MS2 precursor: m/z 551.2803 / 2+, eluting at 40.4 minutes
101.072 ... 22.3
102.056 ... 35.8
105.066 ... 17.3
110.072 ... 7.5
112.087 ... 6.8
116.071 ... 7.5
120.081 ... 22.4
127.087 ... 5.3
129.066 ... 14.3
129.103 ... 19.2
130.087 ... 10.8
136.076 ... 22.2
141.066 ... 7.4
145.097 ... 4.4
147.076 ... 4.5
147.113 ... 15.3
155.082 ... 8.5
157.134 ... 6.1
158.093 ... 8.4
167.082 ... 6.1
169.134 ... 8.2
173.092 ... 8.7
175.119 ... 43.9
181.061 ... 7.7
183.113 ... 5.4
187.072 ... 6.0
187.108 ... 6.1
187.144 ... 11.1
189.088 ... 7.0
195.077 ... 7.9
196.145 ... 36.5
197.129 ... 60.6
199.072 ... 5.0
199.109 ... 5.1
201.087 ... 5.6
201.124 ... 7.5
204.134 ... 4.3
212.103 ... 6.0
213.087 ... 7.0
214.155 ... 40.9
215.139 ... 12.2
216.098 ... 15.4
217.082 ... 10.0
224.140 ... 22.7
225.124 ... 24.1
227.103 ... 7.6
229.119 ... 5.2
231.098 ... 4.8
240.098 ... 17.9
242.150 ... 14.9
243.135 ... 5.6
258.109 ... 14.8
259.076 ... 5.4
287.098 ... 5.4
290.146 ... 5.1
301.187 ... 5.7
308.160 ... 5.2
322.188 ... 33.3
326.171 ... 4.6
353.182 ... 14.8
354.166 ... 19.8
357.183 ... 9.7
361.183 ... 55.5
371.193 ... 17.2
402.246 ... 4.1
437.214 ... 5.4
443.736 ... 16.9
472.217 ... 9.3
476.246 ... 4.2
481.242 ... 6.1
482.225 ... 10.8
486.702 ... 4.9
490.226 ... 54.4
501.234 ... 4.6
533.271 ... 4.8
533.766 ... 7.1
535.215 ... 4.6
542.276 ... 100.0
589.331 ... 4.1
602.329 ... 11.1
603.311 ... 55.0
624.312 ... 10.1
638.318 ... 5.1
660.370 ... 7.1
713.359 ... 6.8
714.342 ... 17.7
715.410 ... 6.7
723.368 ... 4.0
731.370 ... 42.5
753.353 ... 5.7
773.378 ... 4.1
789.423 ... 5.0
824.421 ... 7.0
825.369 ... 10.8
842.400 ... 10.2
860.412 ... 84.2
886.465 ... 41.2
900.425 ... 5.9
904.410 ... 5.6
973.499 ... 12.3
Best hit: QLEQLQ[Deamidated]GER (prob. 99%)
PTMs: deamidation on Q6 | Formula: C45H76N14O18 | Share of listed intensity explained: 55% | Backbone bonds with an ion: 7 of 8 | Source protein: Keratin, type II cytoskeletal 78 (KRT78, Q8N1N4) | Order not shown by the fragments: G7-E8
Peak annotations: 101.072 = a1, 102.056 = E immonium, 112.087 = R-NH3 immonium, 158.093 = y1-NH3, 175.119 = y1, 187.072 = int(Q[Deamidated]G), 214.155 = a2, 215.139 = int(LE-CO), 224.140 = b2-H2O, 225.124 = b2-NH3, 240.098 = int(EQ-H2O), 242.150 = b2, 243.135 = int(LE), 258.109 = int(EQ), 353.182 = b3-H2O, 354.166 = b3-NH3, 357.183 = y6-H2O(2+), 361.183 = y3, 371.193 = b3, 472.217 = y4-H2O, 481.242 = b4-H2O, 482.225 = b4-NH3, 490.226 = y4, 542.276 = precursor-H2O(2+), 603.311 = y5, 713.359 = y6-H2O, 714.342 = y6-NH3, 723.368 = b6-H2O, 731.370 = y6, 842.400 = y7-H2O, 860.412 = y7, 973.499 = y8

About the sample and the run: The specimen is from Homo sapiens. The sample: material: saliva; clinical group: healthy; fraction: 5. Cleavage enzyme: trypsin. Fragmentation by HCD.